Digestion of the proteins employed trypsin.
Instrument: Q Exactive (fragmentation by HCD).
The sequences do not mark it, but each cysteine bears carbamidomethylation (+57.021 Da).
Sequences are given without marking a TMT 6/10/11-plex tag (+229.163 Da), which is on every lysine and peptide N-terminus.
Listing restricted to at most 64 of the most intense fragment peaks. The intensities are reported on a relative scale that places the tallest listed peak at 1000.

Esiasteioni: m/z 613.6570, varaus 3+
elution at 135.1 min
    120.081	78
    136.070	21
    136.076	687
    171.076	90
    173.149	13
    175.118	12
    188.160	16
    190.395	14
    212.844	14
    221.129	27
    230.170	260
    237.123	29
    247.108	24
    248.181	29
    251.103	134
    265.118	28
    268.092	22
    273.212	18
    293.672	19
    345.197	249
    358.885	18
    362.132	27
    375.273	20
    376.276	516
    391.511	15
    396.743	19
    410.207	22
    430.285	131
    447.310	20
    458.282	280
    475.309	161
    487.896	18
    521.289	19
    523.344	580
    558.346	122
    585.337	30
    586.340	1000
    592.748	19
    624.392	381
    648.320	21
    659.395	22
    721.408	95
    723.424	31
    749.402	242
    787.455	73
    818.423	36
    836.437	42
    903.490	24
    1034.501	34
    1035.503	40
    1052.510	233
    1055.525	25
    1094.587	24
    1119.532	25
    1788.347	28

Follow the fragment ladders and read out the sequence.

Precursor neutral mass is 1837.949 Da (m/z 613.6570, charge state 3+).

y ladder from the C-terminus, baseline water + proton = 19.018:
y1 376.276: +357.258 = K(+229.16)
y2 523.344: +147.068 = F
y3 624.392: +101.048 = T
y4 787.455: +163.063 = Y
How far from the last y ion to MH+? 1051.50 = an open gap

The b ladder begins at 1.007 (a proton) and is read from the N-terminus:
b1 345.197: +344.190 = D with the terminal +229.16
b2 458.282: +113.085 = L/I
b3 586.340: +128.058 = Q
b4 749.402: +163.062 = Y
b5 836.437: +87.035 = S
b7 1052.510: +216.073 = maybe D + T, or E + S; order not shown

Reading, N- to C-terminus: DLQYS<216.073>YTFK (unresolved stretches are given as masses). L = Leu or Ile.

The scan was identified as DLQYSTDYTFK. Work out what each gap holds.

The gap of 216.073 is TD, calculated 216.075.
Calculated mass 1837.950 Da; observed 1837.949 Da.

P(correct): 0.99
Ion assignments: imm(F) at 120.081 | imm(Y) at 136.076 | tag ion at 230.170 | internal YT-CO at 237.123 | internal YT-H2O at 247.108 | internal YS at 251.103 | internal YT at 265.118 | b1 at 345.197 | y1 at 376.276 | a2 at 430.285 | b2 at 458.282 | y2 at 523.344 | a3 at 558.346 | b3 at 586.340 | y3 at 624.392 | a4 at 721.408 | b4 at 749.402 | y4 at 787.455 | b5-H2O at 818.423 | b5 at 836.437 | b7-H2O at 1034.501 | b7-H2O iso1 at 1035.503 | b7 at 1052.510